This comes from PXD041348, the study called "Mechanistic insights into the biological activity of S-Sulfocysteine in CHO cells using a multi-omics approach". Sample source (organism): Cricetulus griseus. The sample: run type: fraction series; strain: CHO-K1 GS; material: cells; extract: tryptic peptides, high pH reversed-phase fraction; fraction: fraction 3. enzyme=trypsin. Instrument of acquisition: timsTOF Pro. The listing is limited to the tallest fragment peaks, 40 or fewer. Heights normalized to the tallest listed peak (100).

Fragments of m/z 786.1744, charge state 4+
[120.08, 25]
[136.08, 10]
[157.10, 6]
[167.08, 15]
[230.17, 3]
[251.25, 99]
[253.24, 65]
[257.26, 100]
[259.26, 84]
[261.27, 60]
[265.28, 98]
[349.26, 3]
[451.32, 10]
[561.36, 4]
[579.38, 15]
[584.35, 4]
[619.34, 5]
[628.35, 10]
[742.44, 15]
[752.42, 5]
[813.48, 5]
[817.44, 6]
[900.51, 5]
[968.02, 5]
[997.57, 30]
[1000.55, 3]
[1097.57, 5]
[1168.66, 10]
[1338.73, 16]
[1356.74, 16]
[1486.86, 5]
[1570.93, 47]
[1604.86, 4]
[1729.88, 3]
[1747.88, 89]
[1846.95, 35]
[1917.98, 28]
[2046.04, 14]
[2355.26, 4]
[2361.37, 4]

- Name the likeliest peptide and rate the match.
  1) [TMTpro]-MDK[TMTpro]NASTFEDVAQVPSAYQK[TMTpro] (confidence 99%)

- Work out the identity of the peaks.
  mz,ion
1747.88,b10
1846.95,b11
997.57,y6
1917.98,b12
120.08,imm F
1356.74,b7
1338.73,b7-H2O
742.44,y3
579.38,y2
2046.04,b13
451.32,y1
628.35,b6++
136.08,imm Y
1168.66,b5
900.51,y5
813.48,y4
619.34,b6-H2O++
1729.88,b10-H2O